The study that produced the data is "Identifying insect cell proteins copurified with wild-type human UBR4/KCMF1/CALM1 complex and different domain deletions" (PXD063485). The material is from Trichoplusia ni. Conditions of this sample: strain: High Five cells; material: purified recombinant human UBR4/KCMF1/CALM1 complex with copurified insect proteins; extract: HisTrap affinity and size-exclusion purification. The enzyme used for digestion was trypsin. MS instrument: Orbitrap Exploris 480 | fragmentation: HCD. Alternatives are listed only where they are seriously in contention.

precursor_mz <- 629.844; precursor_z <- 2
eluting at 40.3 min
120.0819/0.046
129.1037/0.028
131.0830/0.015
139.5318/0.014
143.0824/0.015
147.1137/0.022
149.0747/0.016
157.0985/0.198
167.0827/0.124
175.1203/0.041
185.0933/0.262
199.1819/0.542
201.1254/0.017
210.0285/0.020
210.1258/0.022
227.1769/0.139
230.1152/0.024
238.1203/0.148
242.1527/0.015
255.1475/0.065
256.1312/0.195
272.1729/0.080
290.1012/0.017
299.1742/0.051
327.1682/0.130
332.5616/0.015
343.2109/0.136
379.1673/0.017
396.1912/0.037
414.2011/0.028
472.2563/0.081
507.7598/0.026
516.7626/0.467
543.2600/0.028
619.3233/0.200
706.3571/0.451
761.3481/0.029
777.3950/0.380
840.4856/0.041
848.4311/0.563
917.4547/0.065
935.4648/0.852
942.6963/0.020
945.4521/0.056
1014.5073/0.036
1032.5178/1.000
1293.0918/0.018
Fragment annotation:
Imm-F: 120.0819
internal AA: 143.0824
internal PS-CO: 157.0985
internal PS-H2O: 167.0827
y1: 175.1203
internal PS: 185.0933
a2: 199.1819
b2: 227.1769
internal SAA: 230.1152
internal PSA-H2O: 238.1203
y2-NH3: 255.1475
internal PSA: 256.1312
y2: 272.1729
internal PSAA: 327.1682
y3: 343.2109
internal PSAAS: 414.2011
y4: 472.2563
y10-H2O(2+): 507.7598
y10(2+): 516.7626
y5: 619.3233
y6: 706.3571
y7: 777.3950
y8: 848.4311
y9-H2O: 917.4547
y9: 935.4648
y10-H2O: 1014.5073
y10: 1032.5178
Best hit: IIPSAASFEAPR
How sure: 0.99
Mods: none
Calculated mass: 1257.6717 Da
Cleavages seen: 10 of 11
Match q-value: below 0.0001
Source protein: Vesicular integral-membrane protein VIP36-like (LOC113506244, A0A7E5WWK7)
Location: 267-278
Neutral mass: 1257.673 Da